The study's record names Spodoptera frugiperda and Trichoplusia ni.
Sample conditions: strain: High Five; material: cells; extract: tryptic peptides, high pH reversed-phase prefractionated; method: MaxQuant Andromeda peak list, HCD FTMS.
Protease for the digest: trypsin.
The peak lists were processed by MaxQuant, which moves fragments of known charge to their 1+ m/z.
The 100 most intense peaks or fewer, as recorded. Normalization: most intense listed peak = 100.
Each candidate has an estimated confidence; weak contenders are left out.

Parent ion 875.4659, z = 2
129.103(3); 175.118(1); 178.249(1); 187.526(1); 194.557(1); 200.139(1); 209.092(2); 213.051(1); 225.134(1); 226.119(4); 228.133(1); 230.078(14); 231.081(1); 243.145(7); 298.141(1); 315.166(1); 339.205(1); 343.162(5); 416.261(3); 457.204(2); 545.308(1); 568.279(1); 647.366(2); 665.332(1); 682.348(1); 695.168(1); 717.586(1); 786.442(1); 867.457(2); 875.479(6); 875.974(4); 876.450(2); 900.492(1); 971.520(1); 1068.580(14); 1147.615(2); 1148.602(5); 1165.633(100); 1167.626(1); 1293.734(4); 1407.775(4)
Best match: DNINKPPANLQEGLAR
Estimated confidence: strong
Could also be: none in contention
Elemental formula: C74H124N24O25
Error: +0.2 ppm
Matched intensity: 85%
Backbone bonds with an ion: 11 of 15
Observed mass: 1748.917 Da
Annotated peaks: y11 at 1165.633, b2 at 230.078, y10 at 1068.580, internal NK at 243.145, y11-NH3 at 1148.602, b3 at 343.162, y13 at 1407.775, y12 at 1293.734, y4 at 416.261, y12^2 at 647.366, y11-H2O at 1147.615, b4 at 457.204, a3 at 315.166, internal NI at 228.133, y8 at 900.492, b6-NH3 at 665.332, b6 at 682.348, y5 at 545.308, y9 at 971.520, y7 at 786.442, y1 at 175.118, b2-NH3 at 213.051, b2 isotope at 231.081, internal NI-CO at 200.139